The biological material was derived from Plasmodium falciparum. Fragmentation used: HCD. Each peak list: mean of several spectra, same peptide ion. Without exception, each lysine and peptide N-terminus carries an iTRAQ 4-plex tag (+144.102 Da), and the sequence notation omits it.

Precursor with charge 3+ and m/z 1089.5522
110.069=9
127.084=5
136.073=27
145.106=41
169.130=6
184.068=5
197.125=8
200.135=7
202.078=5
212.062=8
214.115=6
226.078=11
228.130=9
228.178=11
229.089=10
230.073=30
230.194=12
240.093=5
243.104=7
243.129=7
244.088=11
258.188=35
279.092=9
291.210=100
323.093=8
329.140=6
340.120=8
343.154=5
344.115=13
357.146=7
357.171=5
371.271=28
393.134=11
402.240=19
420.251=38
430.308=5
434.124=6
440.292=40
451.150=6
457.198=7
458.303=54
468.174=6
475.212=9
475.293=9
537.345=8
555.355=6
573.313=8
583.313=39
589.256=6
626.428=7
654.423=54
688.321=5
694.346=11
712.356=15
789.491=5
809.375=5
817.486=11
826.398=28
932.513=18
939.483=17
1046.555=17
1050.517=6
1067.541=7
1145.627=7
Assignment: LISPVYDNVNDNILENNQQLNEYEK - almost certain
Formula: C137[13C]6H224N36[15N]2O49
Matched intensity: 90%
Backbone bonds with an ion: 16 of 24
From protein: Metacaspase-3 (MCA3, Q8ILT4)
Position in protein: 469-493
Residues the ladder does not order: N10-Q18
Fragment assignments: 136.07 = imm Y, 145.11 = tag ion, 169.13 = int(PV-28), 197.13 = int(PV), 200.14 = int(NI-28), 202.08 = int(DN-28), 214.12 = int(NV), 226.08 = int(EN-18), 228.13 = int(NI), 229.09 = int(NN), 230.07 = int(DN), 230.19 = a1, 243.10 = int(NQ), 243.13 = int(LE), 244.09 = int(EN), 258.19 = b1, 279.09 = int(YD), 291.21 = y1, 329.14 = int(DNV), 343.15 = int(DNI), 344.12 = int(NDN), 357.15 = int(NNQ), 357.17 = int(LEN), 371.27 = b2, 393.13 = int(YDN), 402.24 = y2-18, 420.25 = y2, 430.31 = a3, 440.29 = b3-18, 457.20 = int(NDNI), 458.30 = b3, 475.21 = int(PVYD), 537.35 = b4-18, 555.36 = b4, 583.31 = y3, 589.26 = int(PVYDN), 626.43 = a5, 654.42 = b5, 688.32 = int(PVYDNV), 694.35 = y4-18, 712.36 = y4, 789.49 = a6, 809.38 = y5-17, 817.49 = b6, 826.40 = y5, 932.51 = b7, 939.48 = y6, 1046.56 = b8, 1050.52 = y7-17, 1067.54 = y7, 1145.63 = b9